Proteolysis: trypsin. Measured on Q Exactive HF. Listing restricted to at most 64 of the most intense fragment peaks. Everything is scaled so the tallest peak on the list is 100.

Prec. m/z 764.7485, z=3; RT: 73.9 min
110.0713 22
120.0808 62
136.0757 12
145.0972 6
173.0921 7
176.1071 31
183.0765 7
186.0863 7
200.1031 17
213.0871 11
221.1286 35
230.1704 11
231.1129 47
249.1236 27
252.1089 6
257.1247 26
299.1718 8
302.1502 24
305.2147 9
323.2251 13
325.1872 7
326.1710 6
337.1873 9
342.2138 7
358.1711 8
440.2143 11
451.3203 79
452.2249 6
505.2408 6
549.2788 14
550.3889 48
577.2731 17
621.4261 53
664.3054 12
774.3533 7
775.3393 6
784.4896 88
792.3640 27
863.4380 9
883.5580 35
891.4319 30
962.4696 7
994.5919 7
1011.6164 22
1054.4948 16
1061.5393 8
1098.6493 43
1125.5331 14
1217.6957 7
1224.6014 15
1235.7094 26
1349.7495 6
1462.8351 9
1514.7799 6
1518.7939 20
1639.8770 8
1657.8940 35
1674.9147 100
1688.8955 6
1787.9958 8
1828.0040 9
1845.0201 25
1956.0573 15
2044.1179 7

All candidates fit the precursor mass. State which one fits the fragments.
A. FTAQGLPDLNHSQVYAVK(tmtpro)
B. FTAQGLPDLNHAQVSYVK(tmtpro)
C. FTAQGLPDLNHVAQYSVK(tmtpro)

Answer A: FTAQGLPDLNHSQVYAVK(tmtpro). Matching b and y ions: 16 for A, 12 for B and 12 for C.

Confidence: firm
Peak assignments: 1674.91 (y12), 784.49 (y4), 451.32 (y1), 120.08 (imm. F), 621.43 (y3), 550.39 (y2), 231.11 (b2-H2O), 1098.65 (y7), 221.13 (a2), 1657.89 (y12-NH3), 883.56 (y5), 249.12 (b2), 257.12 (int. AQG), 1235.71 (y8), 1845.02 (y14), 302.15 (b3-H2O), 1011.62 (y6), 110.07 (imm. H), 200.10 (int. AQ), 577.27 (int. PDLNH), 1956.06 (y15-NH3), 136.08 (imm. Y), 664.31 (int. PDLNHS), 440.21 (int. PDLN), 213.09 (int. PD), 1462.84 (y10), 305.21 (intact tag), 1828.00 (y14-NH3), 358.17 (int. TAQG), 1788.00 (y13), 299.17 (int. QGL), 1217.70 (y8-H2O), 173.09 (int. TA), 2044.12 (y16), 186.09 (int. QG), 994.59 (y6-NH3), 145.10 (int. TA-CO), 326.17 (int. LPD), 252.11 (int. NH), 1349.75 (y9), 505.24 (b5), 452.22 (int. LNHS)